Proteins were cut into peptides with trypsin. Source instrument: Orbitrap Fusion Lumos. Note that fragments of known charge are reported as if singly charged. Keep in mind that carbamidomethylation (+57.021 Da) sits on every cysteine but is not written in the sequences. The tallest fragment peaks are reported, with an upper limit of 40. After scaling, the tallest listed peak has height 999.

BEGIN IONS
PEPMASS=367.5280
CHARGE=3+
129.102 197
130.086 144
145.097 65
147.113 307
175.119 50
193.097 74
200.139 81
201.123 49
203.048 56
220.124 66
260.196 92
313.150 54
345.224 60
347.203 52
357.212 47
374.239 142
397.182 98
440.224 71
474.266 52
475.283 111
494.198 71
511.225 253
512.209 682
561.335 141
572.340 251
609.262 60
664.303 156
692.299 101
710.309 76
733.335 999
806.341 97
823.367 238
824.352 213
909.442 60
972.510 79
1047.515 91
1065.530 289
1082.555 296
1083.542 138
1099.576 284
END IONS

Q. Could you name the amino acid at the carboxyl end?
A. Lysine (K)

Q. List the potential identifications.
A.
1) QERDPTNIK	99%

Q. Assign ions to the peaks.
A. y(1)-H2O = 129.102, y(1)-NH3 = 130.086, y(1) = 147.113, y(2) = 260.196, int PTN = 313.150, y(3)-NH3 = 357.212, y(3) = 374.239, b(3)-NH3 = 397.182, y(4) = 475.283, b(4)-H2O = 511.225, b(4)-NH3 = 512.209, y(5) = 572.340, b(5)-NH3 = 609.262, b(6)-NH3 = 710.309, b(7)-H2O = 823.367, b(7)-NH3 = 824.352, y(8) = 972.510